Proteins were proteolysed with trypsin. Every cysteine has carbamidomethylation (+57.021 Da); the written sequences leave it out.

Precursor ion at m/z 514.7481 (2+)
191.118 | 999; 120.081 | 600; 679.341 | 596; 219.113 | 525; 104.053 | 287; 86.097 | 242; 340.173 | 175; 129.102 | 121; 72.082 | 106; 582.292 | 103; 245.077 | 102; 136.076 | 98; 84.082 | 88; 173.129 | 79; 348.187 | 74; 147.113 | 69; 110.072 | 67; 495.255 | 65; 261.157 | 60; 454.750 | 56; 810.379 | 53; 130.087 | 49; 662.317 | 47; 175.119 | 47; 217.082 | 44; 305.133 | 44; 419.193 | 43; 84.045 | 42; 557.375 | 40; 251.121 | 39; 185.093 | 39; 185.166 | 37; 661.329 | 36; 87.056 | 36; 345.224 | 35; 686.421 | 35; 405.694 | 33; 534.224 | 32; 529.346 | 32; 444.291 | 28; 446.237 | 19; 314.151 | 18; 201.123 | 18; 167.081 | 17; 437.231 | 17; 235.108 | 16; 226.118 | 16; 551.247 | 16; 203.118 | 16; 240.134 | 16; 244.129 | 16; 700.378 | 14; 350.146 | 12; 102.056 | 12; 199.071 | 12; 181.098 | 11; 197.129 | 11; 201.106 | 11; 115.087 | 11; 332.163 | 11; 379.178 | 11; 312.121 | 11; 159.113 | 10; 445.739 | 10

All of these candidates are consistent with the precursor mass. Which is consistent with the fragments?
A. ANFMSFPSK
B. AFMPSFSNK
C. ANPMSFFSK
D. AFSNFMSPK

B = AFMPSFSNK.

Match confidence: firm, 99%
Assignments: y1 at 147.113, y2 at 261.157, y3 at 348.187, y4 at 495.255, y5 at 582.292, y6 at 679.341, y6(2+) at 340.173, y7 at 810.379, y7(2+) at 405.694, b2 at 219.113, y1-18 at 129.102, y1-17 at 130.087, y2-17 at 244.129, y6-18 at 661.329, y6-17 at 662.317, a2 at 191.118, internal-PS-18 at 167.081, internal-PS at 185.093, internal-SF at 235.108, internal-PSF-18 at 314.151, internal-PSF at 332.163, internal-PSFS at 419.193, K-17 immonium at 84.082, N immonium at 87.056, M immonium at 104.053, F immonium at 120.081